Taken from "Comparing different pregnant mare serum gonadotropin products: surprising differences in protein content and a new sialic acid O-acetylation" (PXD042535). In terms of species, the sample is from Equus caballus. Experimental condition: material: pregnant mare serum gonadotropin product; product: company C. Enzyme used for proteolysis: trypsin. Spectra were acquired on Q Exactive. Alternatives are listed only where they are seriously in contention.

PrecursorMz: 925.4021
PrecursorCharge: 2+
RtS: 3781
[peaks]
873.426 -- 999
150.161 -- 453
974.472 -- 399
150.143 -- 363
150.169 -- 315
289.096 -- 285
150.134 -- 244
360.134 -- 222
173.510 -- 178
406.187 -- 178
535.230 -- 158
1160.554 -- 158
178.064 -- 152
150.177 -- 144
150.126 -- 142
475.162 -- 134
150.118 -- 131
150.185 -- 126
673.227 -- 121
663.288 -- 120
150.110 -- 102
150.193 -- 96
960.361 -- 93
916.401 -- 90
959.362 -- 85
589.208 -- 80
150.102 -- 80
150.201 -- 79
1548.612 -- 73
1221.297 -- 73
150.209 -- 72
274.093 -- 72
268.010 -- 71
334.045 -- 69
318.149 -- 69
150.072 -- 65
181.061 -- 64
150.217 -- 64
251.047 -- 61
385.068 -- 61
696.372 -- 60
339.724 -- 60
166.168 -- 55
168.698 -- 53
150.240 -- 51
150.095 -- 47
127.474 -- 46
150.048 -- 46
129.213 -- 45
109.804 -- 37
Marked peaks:
| m/z | ion |
|---|---|
| 406.187 | y3+ +AC(+57.02)R |
| 535.230 | y4+ +E |
| 663.288 | y5+ +Q |
| 873.426 | y7+ +PL |
| 974.472 | y8+ +T |
| 1160.554 | y9+ +W |
| 289.096 | b2+ +C(+57.02)Q |
| 360.134 | b3+ +A |
| 475.162 | b4+ +D |
| 589.208 | b5+ +N |
| 673.227 | b6-NH3+ |
| 959.362 | b8-H2O+ |
| 960.361 | b8-NH3+ |
| 916.401 | prec-H2O++ |
Best candidate: C(+57.02)QADNTWTPLQEAC(+57.02)R
Assignment confidence: 99%
Other contenders: n/a
Calculated mass: 1848.7883 Da
Observed mass: 1848.790 Da
Stretches of unproven order: C1-Q2, P9-L10, A13-R15